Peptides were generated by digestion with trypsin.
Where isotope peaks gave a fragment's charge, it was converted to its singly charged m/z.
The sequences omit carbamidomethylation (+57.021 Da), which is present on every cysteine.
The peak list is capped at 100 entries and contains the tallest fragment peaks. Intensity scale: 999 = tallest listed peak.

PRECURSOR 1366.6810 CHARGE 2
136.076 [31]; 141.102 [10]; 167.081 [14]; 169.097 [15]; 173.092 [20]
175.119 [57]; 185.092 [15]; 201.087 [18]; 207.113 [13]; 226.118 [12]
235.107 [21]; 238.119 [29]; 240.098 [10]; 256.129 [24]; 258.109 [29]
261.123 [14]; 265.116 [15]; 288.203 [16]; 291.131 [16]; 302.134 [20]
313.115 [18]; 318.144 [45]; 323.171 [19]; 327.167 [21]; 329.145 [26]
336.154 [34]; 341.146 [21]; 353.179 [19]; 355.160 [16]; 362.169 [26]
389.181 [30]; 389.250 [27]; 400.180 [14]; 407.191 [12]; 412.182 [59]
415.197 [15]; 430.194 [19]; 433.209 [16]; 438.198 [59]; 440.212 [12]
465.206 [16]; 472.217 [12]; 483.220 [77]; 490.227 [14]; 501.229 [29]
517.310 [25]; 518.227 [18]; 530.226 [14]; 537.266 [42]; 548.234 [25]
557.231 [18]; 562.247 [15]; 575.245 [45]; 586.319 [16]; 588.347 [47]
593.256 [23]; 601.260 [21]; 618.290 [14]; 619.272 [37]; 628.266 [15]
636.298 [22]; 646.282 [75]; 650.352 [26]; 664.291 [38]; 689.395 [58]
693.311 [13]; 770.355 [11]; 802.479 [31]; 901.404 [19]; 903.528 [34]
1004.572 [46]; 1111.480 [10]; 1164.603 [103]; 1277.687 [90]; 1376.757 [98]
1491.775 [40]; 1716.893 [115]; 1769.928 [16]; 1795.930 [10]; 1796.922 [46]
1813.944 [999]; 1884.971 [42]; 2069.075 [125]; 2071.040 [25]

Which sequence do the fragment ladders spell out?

The precursor ion at m/z 1366.6810 carries charge 2+, so its neutral mass is 2731.347 Da.

y ladder, starting at 19.018 for water plus a proton, read from the C-terminus:
y1 175.119: +156.101 = R
y2 288.203: +113.084 = L/I
y3 389.250: +101.047 = T
y4 517.310: +128.060 = Q
y5 588.347: +71.037 = A
y6 689.395: +101.048 = T
y7 802.479: +113.084 = L/I
y8 903.528: +101.049 = T
y9 1004.572: +101.044 = T
y10 1164.603: +160.031 = C(+57.02)
y11 1277.687: +113.084 = L/I
y12 1376.757: +99.070 = V
y13 1491.775: +115.018 = D
y15 1716.893: +225.118 = a gap that could be P + Q
y16 1813.944: +97.051 = P
y17 1884.971: +71.027 = A
y19 2069.075: +184.104 = a gap that could be A + L/I, or P + S
Subtracting the last y ion from MH+: 663.28 = an unresolved gap

b series, N-terminal end first, starting from the mass of a proton (1.007):
b2 235.107: +234.100 = a gap that could be A + Y, or F + S, or H + P
b3 336.154: +101.047 = T
b4 407.191: +71.037 = A
b? 593.256: +186.065 = a gap that could be W, or A + D, or E + G
b? 664.291: +71.035 = A

The steps fix {234.100}TA{186.065}A{184.104}AP{225.118}DVLCTTLTAQTLR, where a mass stands for residues that they leave open. L is written for L/I.

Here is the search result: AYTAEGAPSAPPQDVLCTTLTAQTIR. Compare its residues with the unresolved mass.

The gap of 234.100 is AY, calculated 234.100.
The gap of 186.065 is EG, calculated 186.064.
The gap of 184.104 is PS, calculated 184.085.
The gap of 225.118 is PQ, calculated 225.111.
The whole peptide comes to 2731.349 Da, against 2731.347 measured.

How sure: 99%
Peak labels: 175.119 [y1] | 288.203 [y2] | 389.250 [y3] | 517.310 [y4] | 588.347 [y5] | 689.395 [y6] | 802.479 [y7] | 903.528 [y8] | 1004.572 [y9] | 1164.603 [y10] | 1277.687 [y11] | 1376.757 [y12] | 1491.775 [y13] | 1716.893 [y15] | 1813.944 [y16] | 1884.971 [y17] | 2069.075 [y19] | 235.107 [b2] | 336.154 [b3] | 407.191 [b4] | 593.256 [b6] | 664.291 [b7] | 1795.930 [y16-H2O] | 1796.922 [y16-NH3] | 318.144 [b3-H2O] | 389.181 [b4-H2O] | 518.227 [b5-H2O] | 575.245 [b6-H2O] | 646.282 [b7-H2O] | 901.404 [b10-H2O] | 207.113 [a2] | 636.298 [a7] | 141.102 [int. AP-CO] | 167.081 [int. PS-H2O] | 169.097 [int. AP] | 173.092 [int. TA] | 185.092 [int. PS] | 201.087 [int. AE] | 226.118 [int. PQ] | 238.119 [int. APS-H2O] | 240.098 [int. AEG-H2O] | 256.129 [int. APS] | 258.109 [int. AEG] | 265.116 [int. YT] | 302.134 [int. TAE] | 323.171 [int. PPQ] | 327.167 [int. APSA] | 329.145 [int. AEGA] | 341.146 [int. PQD] | 353.179 [int. PSAP] | 355.160 [int. EGAP] | 438.198 [int. PPQD] | 440.212 [int. PQDV] | 537.266 [int. PPQDV] | 650.352 [int. PPQDVL] | 136.076 [imm. Y]